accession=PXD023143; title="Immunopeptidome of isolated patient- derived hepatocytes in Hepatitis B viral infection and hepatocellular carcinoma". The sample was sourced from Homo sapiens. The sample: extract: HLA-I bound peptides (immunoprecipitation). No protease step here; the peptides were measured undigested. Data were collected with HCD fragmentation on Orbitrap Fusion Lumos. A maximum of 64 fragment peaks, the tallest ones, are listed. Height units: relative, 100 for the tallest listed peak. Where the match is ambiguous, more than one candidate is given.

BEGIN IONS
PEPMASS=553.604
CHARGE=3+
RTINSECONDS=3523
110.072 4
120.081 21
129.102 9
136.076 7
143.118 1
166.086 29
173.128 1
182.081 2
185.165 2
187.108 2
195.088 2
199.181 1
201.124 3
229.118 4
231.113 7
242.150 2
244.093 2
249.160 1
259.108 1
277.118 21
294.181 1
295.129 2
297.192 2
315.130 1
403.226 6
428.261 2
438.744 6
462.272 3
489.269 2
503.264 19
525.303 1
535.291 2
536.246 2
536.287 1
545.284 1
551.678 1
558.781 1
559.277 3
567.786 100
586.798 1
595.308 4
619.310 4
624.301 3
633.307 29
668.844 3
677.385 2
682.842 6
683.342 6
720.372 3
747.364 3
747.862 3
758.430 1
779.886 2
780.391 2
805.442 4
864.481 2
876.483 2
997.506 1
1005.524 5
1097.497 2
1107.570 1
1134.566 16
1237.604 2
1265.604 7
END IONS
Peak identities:
166.086	y1+ +F
295.129	y2+ +E
195.088	b2+ +HG
677.385	b6+
805.442	b7+ +Q
403.226	b7++
876.483	b8+ +A
438.744	b8++
1005.524	b9+ +E
503.264	b9++
1134.566	b10+ +E
567.786	b10++
1265.604	b11+ +M
633.307	b11++
682.842	b12++ +V
747.364	b13++ +E
277.118	y2-H2O+
558.781	b10-H2O++
559.277	b10-NH3++
624.301	b11-H2O++
1237.604	a11+
201.124	VE-CO internal
229.118	VE internal
110.072	H immonium
120.081	F immonium
683.342	b12++ isotope
747.862	b13++ isotope
Possible sequences:
- HGLRNVQAEEMVEF (prob. 99%)
Theoretical neutral mass: 1657.7882 Da | Matched intensity: 79% | Backbone bonds with an ion: 9 of 13 | Protein: ATP synthase F(1) complex subunit alpha, mitochondrial (ATP5F1A, P25705) | Position in protein: 85-98 | Measured neutral mass: 1657.790 Da | Residues whose order the peaks leave open: H1-G2, L3-V6